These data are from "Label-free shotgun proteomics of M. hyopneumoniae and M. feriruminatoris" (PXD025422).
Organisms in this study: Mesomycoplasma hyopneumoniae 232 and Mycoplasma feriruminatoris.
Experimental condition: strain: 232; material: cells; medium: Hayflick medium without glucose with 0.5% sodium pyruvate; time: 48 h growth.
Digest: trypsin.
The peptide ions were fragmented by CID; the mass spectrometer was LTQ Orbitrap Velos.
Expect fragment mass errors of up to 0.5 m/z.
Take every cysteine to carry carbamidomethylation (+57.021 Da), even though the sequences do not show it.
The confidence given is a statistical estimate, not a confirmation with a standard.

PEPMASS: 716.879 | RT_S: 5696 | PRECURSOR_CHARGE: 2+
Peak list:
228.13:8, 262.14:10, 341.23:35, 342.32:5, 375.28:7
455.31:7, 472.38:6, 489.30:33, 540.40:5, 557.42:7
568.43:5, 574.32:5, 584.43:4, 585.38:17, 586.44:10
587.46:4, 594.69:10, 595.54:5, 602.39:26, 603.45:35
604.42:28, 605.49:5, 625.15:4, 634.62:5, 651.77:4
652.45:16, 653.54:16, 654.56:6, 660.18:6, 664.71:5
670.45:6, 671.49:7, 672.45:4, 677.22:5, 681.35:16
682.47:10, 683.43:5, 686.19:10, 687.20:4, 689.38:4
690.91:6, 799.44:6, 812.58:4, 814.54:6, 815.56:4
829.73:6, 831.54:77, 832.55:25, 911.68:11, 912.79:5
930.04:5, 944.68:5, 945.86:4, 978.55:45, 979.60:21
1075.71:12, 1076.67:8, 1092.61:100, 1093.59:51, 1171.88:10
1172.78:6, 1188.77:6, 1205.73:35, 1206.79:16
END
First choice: NLINFLNDNLSR, 0.99
Source protein: Protein translocase subunit SecA (secA, Q601A7) | Position in protein: 649-660 | Precursor neutral mass: 1431.743 Da | Order taken from the database: N1-L2, L6-D8, S11-R12
Peak identities: y9 1092.61, y7 831.54, y9 M+1 1093.59, y8 978.55, y10 1205.73, y10 2+ 603.45, b3 341.23, y4 489.30, b5 602.39, y7 M+1 832.55, y8 M+1 979.60, b5-NH3 585.38, y10 M+1 1206.79, y2 262.14, b2 228.13, y3 375.28, b4 455.31, y4-NH3 472.38, y7-NH3 814.54, b8 944.68, a5 574.32, b7-NH3 812.58, b5-H2O 584.43